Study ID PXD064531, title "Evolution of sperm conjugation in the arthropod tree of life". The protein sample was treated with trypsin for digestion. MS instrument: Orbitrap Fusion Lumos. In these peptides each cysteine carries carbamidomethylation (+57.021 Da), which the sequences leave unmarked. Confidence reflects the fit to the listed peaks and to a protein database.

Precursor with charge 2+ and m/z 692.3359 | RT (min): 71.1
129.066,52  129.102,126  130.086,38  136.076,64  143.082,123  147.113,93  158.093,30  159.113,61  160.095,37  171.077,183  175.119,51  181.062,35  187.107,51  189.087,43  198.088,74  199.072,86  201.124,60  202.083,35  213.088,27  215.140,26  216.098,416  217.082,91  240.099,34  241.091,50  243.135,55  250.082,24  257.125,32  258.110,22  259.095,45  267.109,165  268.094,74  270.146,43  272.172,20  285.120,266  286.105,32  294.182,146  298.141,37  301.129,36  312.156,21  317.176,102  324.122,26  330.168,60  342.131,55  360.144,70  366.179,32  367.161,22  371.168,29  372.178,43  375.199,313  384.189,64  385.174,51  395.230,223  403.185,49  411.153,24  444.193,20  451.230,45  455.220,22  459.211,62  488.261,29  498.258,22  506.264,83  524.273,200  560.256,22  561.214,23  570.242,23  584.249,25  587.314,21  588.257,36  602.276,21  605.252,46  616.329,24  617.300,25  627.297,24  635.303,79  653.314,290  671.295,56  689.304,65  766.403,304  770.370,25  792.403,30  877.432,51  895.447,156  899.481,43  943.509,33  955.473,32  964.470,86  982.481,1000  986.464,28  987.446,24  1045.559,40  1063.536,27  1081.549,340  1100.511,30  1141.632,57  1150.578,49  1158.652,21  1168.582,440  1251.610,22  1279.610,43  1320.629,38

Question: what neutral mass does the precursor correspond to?
1382.657 Da. Working: subtract the proton mass 1.00728 from the m/z, then multiply by 2.

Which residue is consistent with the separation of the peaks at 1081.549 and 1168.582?
Difference 87.033, in line with serine (S) (residue mass 87.032).

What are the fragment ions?
y(1)-H2O 129.102; y(1)-NH3 130.086; y(1) 147.113; SV-CO internal 159.113; TS-H2O internal 171.077; SV internal 187.107; TS internal 189.087; b(2)-H2O 198.088; b(2)-NH3 199.072; EI-CO internal 215.140; b(2) 216.098; SE internal 217.082; EI internal 243.135; EE internal 259.095; b(3)-H2O 285.120; b(3)-NH3 286.105; y(2) 294.182; SEI-H2O internal 312.156; SEI internal 330.168; EET-H2O internal 342.131; EET internal 360.144; EIE internal 372.178; b(4)-H2O 384.189; b(4)-NH3 385.174; y(3) 395.230; SVSE internal 403.185; SEIE internal 459.211; y(4)-H2O 506.264; y(4) 524.273; y(11) 2+ 635.303; y(5) 653.314; y(6) 766.403; y(7)-H2O 877.432; y(7) 895.447; y(8)-H2O 964.470; y(8) 982.481; y(9)-H2O 1063.536; y(9) 1081.549; y(10)-H2O 1150.578; y(10) 1168.582; y(11)-H2O 1251.610

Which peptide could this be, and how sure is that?
1. NTSVSEIEETFK (prob. 99%)

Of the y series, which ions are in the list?
y1, y2, y3, y4, y5, y6, y7, y8, y9, y10 and y11.

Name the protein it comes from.
V-type proton ATPase subunit F (g.17760, A0A1B6F8V0, Cuerna arida), residues 46 to 57.

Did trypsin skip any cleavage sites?
Zero missed sites.